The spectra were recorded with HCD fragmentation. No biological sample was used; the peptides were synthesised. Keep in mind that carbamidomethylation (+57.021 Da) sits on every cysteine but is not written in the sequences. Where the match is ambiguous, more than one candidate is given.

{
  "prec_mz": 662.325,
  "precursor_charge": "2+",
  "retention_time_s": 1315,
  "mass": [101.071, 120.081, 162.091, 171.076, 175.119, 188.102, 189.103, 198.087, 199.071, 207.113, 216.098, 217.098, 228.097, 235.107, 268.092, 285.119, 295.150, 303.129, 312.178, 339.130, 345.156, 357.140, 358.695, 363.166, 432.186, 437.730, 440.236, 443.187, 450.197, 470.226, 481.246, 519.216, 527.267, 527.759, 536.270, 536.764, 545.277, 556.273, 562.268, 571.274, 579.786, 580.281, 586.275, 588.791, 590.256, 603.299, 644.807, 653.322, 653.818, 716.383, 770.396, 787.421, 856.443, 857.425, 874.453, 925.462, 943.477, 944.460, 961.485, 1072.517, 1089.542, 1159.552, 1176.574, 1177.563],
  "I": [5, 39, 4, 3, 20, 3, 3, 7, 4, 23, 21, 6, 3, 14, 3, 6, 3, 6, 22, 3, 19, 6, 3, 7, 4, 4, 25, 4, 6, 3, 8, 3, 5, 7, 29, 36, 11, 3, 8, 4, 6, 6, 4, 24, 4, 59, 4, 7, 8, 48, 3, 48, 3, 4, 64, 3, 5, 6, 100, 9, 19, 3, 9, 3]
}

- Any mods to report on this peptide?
  No, none.

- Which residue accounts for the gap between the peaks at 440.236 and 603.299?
  The spacing comes out at 163.063. That corresponds to tyrosine (Y), residue mass 163.063.

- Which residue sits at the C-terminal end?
  Arginine, R.

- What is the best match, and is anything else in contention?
  1) FSQSSALYQHR, probability 99%

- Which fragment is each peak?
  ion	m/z
immonium Q	101.07
immonium F	120.08
y1	175.12
SQ-CO internal	188.10
SQ-H2O internal	198.09
a2	207.11
SQ internal	216.10
b2-H2O	217.10
b2	235.11
SQS-H2O internal	285.12
y2-NH3	295.15
SQS internal	303.13
y2	312.18
b3-H2O	345.16
y5++	358.70
b3	363.17
b4-H2O	432.19
y7++	437.73
y3	440.24
b4	450.20
y8++	481.25
b5-H2O	519.22
y9-H2O++	536.27
y9-NH3++	536.76
y9++	545.28
y10-H2O++	579.79
y10-NH3++	580.28
y4-NH3	586.28
y10++	588.79
b6-H2O	590.26
y4	603.30
p-H2O++	653.32
p-NH3++	653.82
y5	716.38
y6-NH3	770.40
y6	787.42
y7-H2O	856.44
y7-NH3	857.43
y7	874.45
y8-H2O	943.48
y8-NH3	944.46
y8	961.49
y9-NH3	1072.52
y9	1089.54
y10-NH3	1159.55
y10	1176.57